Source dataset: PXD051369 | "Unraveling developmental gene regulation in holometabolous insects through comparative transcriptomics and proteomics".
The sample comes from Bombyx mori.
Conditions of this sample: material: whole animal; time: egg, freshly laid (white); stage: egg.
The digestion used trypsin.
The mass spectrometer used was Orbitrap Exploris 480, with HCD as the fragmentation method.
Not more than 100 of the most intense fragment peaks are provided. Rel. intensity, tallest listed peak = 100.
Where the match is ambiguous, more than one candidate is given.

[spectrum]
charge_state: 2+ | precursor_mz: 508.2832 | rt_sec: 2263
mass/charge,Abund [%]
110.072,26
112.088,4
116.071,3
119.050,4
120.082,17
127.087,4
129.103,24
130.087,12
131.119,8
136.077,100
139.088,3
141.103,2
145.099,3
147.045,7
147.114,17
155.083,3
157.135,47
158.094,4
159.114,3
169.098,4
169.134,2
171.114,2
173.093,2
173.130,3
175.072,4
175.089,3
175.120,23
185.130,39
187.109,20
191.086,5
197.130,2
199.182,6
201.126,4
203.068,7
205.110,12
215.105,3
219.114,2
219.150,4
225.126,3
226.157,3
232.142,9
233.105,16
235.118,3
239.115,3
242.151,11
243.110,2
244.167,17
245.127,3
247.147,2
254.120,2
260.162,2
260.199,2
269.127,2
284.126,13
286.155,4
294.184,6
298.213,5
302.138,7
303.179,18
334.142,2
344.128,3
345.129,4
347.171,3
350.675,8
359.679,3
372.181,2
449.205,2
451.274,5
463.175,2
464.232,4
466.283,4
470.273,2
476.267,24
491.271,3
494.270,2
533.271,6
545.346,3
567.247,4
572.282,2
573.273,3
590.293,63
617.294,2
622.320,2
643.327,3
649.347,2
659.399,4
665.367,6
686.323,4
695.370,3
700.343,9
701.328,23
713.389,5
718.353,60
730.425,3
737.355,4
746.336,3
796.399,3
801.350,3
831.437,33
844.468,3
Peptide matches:
* ALIQGTEQR (prob. 0.99)
Modifications: none; Intensity explained: 40%; Backbone bonds with an ion: 6 of 8; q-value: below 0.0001; From protein: phosphoglucomutase (alpha-D-glucose-1,6-bisphosphate-dependent) (A0A8R2ANZ7); Organism: Bombyx mori; Neutral mass: 1014.552 Da
Ion assignments:
ion	m/z
immonium R-NH3	112.088
a2	157.135
y1-NH3	158.094
y1	175.120
b2	185.130
y2-NH3	286.155
b3	298.213
y2	303.179
y6-H2O^2	350.675
y6^2	359.679
y4	533.271
y5-H2O	572.282
y5	590.293
y6-H2O	700.343
y6-NH3	701.328
b7	713.389
y6	718.353
y7	831.437